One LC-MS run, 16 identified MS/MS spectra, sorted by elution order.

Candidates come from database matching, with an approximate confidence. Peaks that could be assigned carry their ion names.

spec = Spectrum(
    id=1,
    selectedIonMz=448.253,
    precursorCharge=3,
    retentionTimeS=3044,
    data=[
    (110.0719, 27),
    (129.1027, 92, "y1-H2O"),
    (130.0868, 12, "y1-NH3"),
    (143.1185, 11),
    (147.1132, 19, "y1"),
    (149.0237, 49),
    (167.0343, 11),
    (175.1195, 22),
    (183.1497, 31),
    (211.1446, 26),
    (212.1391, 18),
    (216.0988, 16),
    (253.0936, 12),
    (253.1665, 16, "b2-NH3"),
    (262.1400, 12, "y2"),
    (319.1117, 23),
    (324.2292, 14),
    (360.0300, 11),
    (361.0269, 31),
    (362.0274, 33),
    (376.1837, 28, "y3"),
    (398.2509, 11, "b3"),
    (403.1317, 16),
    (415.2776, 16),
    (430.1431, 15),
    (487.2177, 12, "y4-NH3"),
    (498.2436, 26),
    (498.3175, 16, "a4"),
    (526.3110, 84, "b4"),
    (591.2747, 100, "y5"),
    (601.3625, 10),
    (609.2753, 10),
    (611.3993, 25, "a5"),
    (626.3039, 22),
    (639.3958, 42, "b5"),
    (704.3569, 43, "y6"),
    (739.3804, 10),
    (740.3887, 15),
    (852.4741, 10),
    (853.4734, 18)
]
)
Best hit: LRQQLLSQNDK
Certainty: almost certain, 99%
Chemical formula: C56H99N19O19 | Intensity explained: 51% | Species: Homo sapiens | Measured neutral mass: 1341.737 Da | Order not fixed by the main ion series: L1-Q3, S7-Q8

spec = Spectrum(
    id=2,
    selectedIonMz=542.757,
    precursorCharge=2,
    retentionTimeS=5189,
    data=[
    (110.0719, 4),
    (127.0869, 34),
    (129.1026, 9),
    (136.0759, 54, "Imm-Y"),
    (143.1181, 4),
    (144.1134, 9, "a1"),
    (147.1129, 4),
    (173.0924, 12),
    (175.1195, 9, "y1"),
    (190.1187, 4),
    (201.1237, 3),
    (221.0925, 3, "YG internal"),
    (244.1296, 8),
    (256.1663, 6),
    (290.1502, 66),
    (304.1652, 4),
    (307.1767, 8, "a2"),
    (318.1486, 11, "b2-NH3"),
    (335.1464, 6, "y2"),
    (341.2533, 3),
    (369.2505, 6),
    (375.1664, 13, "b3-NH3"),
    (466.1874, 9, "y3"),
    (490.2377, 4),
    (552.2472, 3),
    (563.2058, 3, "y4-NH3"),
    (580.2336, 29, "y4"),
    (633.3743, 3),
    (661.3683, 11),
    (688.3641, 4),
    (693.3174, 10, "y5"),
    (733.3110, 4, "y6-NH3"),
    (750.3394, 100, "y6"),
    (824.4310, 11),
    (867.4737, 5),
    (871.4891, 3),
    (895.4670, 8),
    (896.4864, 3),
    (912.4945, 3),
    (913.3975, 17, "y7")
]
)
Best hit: (carb)-KYGLNMC(cam)R
Certainty: almost certain, 99%
Chemical formula: C44H73N15O13S2 | Intensity explained: 56% | Species: Homo sapiens | Measured neutral mass: 1083.499 Da | Order not fixed by the main ion series: none

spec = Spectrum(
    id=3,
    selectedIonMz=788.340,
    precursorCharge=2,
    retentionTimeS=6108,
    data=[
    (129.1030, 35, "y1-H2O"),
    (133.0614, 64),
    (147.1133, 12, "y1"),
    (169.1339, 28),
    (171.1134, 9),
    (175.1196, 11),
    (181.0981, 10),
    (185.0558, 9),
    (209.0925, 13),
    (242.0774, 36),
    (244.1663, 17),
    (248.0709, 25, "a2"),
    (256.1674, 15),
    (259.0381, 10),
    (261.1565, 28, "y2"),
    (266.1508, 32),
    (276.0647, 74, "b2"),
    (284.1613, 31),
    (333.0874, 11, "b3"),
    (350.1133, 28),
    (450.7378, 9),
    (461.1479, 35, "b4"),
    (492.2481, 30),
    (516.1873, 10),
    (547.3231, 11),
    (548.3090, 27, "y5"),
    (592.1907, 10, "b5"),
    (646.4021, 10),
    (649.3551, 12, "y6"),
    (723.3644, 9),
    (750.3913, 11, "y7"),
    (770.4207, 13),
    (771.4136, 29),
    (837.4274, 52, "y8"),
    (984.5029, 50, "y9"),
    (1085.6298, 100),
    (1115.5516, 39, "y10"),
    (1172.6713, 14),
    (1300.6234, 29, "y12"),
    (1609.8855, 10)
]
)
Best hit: DC(cam)GQMFSTTSSLNK
Certainty: highly likely, 90%
Chemical formula: C63H102N18O25S2 | Intensity explained: 45% | Measured neutral mass: 1574.665 Da | Order not fixed by the main ion series: D1-C2, S10-L12

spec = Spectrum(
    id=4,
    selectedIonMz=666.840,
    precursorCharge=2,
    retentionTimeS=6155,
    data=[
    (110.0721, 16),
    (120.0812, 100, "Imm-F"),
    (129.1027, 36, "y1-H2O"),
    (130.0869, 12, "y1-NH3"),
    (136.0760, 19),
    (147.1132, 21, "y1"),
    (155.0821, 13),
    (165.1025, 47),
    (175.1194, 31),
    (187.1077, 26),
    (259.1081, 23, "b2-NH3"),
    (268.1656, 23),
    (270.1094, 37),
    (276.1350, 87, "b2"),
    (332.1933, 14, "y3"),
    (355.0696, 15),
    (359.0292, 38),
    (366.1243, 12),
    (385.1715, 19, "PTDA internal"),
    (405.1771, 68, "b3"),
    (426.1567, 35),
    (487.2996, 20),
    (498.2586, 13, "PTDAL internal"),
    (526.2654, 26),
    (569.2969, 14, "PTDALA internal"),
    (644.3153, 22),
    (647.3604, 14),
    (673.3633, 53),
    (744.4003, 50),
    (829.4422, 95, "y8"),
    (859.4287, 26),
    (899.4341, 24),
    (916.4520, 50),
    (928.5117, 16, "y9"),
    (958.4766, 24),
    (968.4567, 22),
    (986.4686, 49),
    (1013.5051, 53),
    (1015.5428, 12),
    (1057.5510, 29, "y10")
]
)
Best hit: FQQ(deam)VPTDALANK
Certainty: highly likely, 90%
Chemical formula: C59H93N15O20 | Intensity explained: 42% | Species: Homo sapiens | Measured neutral mass: 1331.665 Da | Order not fixed by the main ion series: F1-Q2, P5-L9, A10-N11

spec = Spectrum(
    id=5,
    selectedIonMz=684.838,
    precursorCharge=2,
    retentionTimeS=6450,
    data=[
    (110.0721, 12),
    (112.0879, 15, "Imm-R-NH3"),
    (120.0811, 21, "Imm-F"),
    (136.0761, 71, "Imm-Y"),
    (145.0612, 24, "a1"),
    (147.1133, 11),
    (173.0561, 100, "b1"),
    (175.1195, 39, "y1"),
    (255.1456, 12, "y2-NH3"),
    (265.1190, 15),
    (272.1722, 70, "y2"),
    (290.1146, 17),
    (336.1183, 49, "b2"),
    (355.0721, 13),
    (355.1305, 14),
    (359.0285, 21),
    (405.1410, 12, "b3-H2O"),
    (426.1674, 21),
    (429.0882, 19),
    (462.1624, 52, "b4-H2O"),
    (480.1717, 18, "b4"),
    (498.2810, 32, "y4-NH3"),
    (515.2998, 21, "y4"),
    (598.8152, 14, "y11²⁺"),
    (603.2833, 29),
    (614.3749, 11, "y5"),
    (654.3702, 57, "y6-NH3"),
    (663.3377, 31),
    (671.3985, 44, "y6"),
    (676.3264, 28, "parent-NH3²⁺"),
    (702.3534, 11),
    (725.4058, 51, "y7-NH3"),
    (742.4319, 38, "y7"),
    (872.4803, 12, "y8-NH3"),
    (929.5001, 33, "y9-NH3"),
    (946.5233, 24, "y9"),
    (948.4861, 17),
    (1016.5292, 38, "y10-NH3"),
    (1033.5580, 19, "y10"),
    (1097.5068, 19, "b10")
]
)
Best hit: (carb)-EYSGFAGVSRPR
Certainty: almost certain, 99%
Chemical formula: C59H89N19O19 | Intensity explained: 80% | Species: Homo sapiens | Measured neutral mass: 1367.661 Da | Order not fixed by the main ion series: S9-R10

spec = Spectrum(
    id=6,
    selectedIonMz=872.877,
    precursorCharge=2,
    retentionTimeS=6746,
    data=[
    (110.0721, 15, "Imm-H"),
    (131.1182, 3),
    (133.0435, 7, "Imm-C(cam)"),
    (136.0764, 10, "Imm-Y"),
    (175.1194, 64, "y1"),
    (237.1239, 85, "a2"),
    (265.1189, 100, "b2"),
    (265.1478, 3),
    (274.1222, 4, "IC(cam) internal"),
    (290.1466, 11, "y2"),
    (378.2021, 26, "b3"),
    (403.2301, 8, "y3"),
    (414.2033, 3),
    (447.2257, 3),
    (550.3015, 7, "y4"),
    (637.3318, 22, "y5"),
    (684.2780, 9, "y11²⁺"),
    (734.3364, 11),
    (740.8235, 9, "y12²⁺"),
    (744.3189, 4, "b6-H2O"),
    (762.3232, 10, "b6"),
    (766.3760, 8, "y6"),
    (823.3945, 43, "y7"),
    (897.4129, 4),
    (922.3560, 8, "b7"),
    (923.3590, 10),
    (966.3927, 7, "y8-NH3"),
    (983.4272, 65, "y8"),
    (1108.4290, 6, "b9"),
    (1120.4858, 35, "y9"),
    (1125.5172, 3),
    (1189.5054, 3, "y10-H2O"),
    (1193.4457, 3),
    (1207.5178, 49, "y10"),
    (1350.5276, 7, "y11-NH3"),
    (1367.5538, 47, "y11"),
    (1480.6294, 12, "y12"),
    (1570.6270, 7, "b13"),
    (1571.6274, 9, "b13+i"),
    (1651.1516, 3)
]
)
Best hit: TYIC(cam)SHC(cam)GESFLDR
Certainty: almost certain, 99%
Chemical formula: C73H109N21O25S2 | Intensity explained: 94% | Species: Homo sapiens | Measured neutral mass: 1743.739 Da | Order not fixed by the main ion series: T1-Y2

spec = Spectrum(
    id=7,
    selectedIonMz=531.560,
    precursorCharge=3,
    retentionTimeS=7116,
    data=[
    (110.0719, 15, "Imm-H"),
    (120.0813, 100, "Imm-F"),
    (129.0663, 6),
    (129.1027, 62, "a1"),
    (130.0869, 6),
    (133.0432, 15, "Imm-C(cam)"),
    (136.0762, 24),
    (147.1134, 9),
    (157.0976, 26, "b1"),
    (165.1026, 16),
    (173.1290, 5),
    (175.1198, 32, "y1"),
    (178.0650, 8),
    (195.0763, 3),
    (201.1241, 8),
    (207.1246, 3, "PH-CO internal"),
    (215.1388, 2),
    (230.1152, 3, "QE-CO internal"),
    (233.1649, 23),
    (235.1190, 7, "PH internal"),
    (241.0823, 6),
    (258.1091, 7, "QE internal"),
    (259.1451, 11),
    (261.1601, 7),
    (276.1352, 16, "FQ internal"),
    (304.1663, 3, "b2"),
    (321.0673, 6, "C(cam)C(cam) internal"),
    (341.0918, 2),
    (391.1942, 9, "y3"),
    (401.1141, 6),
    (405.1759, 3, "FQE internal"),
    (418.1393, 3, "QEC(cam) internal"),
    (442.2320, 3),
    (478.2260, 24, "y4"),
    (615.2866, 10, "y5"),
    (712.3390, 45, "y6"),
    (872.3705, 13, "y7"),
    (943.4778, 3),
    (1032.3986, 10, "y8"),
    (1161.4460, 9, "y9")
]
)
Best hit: (carb)-LFQEC(cam)C(cam)PHSTDR
Certainty: almost certain, 99%
Chemical formula: C64H97N21O23S2 | Intensity explained: 74% | Species: Homo sapiens | Measured neutral mass: 1591.658 Da | Order not fixed by the main ion series: T10-D11

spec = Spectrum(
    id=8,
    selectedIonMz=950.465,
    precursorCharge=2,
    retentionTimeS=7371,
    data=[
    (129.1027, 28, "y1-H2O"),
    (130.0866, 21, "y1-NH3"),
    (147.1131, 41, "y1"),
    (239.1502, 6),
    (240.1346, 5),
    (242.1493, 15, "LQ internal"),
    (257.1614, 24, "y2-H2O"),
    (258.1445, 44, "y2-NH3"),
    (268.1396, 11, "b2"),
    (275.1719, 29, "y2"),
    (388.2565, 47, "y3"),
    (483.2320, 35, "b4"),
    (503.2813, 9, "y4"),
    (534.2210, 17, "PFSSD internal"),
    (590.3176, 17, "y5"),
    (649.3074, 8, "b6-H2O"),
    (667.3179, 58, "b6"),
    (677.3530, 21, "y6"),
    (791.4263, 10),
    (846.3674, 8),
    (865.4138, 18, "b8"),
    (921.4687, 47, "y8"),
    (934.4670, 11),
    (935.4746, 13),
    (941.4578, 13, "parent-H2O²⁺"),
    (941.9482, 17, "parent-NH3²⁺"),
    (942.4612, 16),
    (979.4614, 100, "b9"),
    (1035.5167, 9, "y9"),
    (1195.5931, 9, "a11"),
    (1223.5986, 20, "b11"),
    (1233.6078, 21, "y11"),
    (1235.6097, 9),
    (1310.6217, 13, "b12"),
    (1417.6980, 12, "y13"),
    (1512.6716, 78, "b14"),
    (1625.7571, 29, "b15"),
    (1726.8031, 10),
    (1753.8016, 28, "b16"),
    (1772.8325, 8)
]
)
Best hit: (pyro)-QRTNPSPTNPFSSDLQK
Certainty: almost certain, 99%
Chemical formula: C81H126N24O29 | Intensity explained: 90% | Species: Homo sapiens | Measured neutral mass: 1898.915 Da | Order not fixed by the main ion series: Q1-R2, T3-N4, P5-S6, P7-T8, P10-F11

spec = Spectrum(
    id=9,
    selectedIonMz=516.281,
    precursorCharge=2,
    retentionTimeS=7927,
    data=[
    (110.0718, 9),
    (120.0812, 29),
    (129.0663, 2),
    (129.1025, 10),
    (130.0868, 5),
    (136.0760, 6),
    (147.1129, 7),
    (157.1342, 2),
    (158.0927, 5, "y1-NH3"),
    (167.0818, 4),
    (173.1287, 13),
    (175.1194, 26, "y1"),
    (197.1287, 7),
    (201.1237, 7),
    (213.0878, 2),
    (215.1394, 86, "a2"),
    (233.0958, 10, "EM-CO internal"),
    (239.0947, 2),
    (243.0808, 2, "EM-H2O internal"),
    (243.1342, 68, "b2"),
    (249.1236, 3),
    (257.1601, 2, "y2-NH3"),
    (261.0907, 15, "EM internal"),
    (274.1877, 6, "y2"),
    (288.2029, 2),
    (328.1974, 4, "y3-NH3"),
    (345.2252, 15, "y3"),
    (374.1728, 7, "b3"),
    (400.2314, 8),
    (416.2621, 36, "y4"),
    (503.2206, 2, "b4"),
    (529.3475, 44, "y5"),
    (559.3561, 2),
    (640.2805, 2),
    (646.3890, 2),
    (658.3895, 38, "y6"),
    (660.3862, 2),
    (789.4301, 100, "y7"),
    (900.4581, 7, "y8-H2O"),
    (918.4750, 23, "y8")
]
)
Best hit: LEMELAAVR
Certainty: almost certain, 99%
Chemical formula: C44H78N12O14S | Intensity explained: 80% | Species: Homo sapiens | Measured neutral mass: 1030.547 Da | Order not fixed by the main ion series: none

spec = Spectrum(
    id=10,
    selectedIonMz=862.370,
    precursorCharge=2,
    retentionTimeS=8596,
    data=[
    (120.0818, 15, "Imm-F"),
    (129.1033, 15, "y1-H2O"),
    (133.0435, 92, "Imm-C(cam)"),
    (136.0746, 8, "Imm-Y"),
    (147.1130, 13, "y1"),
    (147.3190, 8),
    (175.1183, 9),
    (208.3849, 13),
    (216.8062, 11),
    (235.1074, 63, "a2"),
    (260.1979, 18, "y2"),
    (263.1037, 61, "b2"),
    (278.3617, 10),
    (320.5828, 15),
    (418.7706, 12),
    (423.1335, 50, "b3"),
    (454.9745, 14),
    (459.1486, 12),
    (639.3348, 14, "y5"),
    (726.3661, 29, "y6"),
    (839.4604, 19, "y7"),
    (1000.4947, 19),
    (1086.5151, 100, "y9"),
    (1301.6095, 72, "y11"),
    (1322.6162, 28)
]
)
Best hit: DFC(cam)SQSC(cam)LSSYELK
Certainty: almost certain, 99%
Chemical formula: C72H110N18O27S2 | Intensity explained: 79% | Species: Homo sapiens | Measured neutral mass: 1722.725 Da | Order not fixed by the main ion series: D1-F2, S4-Q5, S6-C7, S10-E12

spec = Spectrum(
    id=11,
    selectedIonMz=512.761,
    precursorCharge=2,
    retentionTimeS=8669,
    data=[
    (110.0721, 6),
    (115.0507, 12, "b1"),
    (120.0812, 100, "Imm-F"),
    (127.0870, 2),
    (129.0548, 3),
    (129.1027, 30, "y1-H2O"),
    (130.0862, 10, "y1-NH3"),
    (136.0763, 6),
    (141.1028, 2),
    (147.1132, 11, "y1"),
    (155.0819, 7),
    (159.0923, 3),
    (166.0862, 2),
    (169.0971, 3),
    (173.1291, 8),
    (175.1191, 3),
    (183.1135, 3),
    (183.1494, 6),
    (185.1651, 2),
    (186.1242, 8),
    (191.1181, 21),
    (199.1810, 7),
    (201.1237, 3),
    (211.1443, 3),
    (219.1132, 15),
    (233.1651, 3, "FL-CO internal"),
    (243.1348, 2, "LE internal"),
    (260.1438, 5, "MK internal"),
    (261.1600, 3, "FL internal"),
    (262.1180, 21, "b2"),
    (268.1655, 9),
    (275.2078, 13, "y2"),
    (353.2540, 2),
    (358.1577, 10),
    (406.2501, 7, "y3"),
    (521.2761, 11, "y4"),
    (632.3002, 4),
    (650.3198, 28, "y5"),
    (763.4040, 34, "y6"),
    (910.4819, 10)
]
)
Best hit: (carb)-AFLEDMKK
Certainty: almost certain, 99%
Chemical formula: C45H73N11O14S | Intensity explained: 66% | Species: Homo sapiens | Measured neutral mass: 1023.507 Da | Order not fixed by the main ion series: none

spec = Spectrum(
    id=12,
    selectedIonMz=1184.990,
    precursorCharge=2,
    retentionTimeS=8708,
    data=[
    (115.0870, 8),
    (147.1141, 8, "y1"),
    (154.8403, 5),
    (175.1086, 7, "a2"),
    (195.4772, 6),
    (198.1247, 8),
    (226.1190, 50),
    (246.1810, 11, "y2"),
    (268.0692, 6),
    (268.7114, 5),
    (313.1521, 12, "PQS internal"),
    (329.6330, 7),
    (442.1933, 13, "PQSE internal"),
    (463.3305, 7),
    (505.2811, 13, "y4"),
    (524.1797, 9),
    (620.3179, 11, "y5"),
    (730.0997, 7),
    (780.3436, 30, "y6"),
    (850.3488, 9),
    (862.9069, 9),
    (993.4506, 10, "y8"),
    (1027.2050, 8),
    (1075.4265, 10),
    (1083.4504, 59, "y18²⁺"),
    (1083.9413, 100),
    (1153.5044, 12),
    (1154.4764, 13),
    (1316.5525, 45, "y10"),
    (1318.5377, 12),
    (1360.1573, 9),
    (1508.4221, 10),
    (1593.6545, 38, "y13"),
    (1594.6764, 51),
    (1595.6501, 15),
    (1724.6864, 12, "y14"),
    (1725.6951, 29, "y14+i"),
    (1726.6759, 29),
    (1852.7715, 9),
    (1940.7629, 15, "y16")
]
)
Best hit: TTPQSEMGGYYC(cam)NVC(cam)DC(cam)VVK as its M+1 isotope
Certainty: highly likely, 85%
Alternative assignments: none of these (less likely, 15%)
Chemical formula: C97H150N26O35S4 | Intensity explained: 43% | Species: Homo sapiens | Measured neutral mass: 2367.965 Da (M+1 peak) | Order not fixed by the main ion series: P3-Q4, S5-E6, G8-Y10, Y11-C12, N13-V14, C17-V18

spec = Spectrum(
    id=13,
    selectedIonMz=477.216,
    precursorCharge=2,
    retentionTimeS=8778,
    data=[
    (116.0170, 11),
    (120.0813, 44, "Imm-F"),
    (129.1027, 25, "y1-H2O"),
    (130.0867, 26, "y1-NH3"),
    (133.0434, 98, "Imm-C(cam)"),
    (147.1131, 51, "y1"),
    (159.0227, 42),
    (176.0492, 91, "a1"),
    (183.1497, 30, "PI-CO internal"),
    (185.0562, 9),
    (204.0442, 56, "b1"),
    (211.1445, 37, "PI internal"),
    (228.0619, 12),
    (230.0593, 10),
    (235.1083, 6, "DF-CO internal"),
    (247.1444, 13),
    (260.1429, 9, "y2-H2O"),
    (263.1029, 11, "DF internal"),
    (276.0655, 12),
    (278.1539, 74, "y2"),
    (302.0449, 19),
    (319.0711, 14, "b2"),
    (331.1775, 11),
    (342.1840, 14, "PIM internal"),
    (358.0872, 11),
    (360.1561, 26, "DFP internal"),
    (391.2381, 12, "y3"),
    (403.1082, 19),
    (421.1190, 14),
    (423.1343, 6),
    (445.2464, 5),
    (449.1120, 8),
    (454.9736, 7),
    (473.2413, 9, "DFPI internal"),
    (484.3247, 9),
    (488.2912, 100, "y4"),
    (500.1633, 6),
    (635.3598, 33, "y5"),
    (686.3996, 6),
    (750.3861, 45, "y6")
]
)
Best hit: (carb)-C(cam)DFPIMK
Certainty: almost certain, 99%
Chemical formula: C41H64N10O12S2 | Intensity explained: 78% | Species: Homo sapiens | Measured neutral mass: 952.417 Da | Order not fixed by the main ion series: none

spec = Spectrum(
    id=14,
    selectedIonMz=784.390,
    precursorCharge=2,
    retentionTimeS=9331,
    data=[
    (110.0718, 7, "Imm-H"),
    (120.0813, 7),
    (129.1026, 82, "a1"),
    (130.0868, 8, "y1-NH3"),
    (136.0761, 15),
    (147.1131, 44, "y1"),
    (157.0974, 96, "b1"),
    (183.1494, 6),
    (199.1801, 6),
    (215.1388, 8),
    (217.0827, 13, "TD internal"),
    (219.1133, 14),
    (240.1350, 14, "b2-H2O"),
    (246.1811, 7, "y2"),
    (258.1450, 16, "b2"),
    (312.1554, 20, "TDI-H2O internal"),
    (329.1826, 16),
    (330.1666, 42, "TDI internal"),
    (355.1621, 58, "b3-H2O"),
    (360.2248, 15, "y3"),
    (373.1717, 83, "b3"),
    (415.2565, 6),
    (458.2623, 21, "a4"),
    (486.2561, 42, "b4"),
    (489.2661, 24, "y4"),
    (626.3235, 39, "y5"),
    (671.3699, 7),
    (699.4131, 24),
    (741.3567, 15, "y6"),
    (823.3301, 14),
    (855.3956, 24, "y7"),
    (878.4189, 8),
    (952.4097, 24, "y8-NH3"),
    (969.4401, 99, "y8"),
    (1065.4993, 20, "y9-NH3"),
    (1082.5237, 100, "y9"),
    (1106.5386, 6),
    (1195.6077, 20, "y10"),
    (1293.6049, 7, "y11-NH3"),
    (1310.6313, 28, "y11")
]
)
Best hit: (carb)-LTDIINNDHENVK
Certainty: almost certain, 99%
Chemical formula: C65H106N20O25 | Intensity explained: 87% | Species: Homo sapiens | Measured neutral mass: 1566.765 Da | Order not fixed by the main ion series: none

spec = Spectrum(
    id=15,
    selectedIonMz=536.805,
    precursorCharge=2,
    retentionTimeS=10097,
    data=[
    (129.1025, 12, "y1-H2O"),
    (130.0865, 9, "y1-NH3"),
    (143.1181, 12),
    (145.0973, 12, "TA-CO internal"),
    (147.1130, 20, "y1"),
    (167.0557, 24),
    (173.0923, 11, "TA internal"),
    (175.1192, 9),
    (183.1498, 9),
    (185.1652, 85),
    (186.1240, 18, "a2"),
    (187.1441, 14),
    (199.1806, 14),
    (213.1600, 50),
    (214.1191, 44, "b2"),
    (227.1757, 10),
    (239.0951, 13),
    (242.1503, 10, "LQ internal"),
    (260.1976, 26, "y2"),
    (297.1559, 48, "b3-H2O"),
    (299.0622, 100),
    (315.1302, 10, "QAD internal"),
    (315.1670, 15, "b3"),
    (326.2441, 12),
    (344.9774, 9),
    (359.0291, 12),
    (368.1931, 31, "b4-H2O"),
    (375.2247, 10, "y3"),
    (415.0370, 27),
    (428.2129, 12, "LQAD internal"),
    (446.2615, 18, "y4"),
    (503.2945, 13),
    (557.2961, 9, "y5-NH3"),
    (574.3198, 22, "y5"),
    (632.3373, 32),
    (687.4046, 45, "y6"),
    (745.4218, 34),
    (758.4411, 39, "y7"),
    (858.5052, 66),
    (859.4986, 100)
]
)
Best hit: (carb)-GITALQADIK
Certainty: almost certain, 99%
Chemical formula: C46H81N13O16 | Intensity explained: 40% | Species: Homo sapiens | Measured neutral mass: 1071.595 Da | Order not fixed by the main ion series: G1-I2

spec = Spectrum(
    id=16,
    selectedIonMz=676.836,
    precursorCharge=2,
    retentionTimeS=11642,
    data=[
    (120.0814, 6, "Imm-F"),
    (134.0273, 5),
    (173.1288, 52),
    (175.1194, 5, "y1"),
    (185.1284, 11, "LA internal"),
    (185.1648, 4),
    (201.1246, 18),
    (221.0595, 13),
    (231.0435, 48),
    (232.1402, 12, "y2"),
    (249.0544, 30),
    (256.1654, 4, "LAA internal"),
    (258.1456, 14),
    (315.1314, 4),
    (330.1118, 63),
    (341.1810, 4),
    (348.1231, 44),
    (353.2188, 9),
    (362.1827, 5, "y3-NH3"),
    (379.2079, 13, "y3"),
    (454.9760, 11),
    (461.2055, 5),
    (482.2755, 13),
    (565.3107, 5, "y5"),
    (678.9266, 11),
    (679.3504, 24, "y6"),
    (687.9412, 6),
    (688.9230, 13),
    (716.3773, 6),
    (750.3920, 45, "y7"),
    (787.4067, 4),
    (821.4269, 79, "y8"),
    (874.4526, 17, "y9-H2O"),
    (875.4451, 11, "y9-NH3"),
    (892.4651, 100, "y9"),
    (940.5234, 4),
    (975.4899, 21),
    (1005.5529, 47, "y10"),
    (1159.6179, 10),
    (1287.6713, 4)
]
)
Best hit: C(cam)SVLAAANSVFGR as its M+1 isotope
Certainty: highly likely, 90%
Chemical formula: C57H94N18O18S | Intensity explained: 48% | Species: Homo sapiens | Measured neutral mass: 1351.657 Da (M+1 peak) | Order not fixed by the main ion series: C1-V3, S9-V10

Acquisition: Species sampled: Homo sapiens. Sample conditions: strain: HEK293T; material: cells; method: Q Exactive, data-dependent MS/MS. The proteins were cleaved with trypsin. Ion dissociation was performed by HCD.